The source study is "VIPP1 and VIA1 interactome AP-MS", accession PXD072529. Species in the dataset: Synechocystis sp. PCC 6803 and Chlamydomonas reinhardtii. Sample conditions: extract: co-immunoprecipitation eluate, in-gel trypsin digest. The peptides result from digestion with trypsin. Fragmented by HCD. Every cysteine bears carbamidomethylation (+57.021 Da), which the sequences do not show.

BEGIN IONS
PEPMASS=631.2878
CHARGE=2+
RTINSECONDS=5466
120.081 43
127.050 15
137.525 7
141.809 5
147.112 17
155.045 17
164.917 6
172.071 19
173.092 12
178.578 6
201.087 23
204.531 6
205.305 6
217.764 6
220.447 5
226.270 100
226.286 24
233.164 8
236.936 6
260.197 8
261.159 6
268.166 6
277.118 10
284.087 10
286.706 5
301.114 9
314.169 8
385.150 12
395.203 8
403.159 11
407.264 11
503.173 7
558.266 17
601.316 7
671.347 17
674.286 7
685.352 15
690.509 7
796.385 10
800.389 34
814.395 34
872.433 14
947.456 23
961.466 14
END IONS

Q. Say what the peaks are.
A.
- imm(F), 120.081
- y6, 814.395
- b2, 172.071
- y1, 147.112
- b2-NH3, 155.045
- y5, 685.352
- y7, 961.466
- y3, 407.264
- b3-NH3, 284.087
- y6-H2O, 796.385
- b3, 301.114
- y2, 260.197

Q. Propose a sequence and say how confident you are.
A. GNEFEDYFLK
Estimated probability: 99%

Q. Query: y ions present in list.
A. y1, y2, y3, y5, y6 and y7.

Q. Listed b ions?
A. b2 and b3.

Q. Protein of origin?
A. RNA helicase (CHLRE_04g223850v5, A8IT25, Chlamydomonas reinhardtii), residues 30 to 39.

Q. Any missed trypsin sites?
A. No site was missed.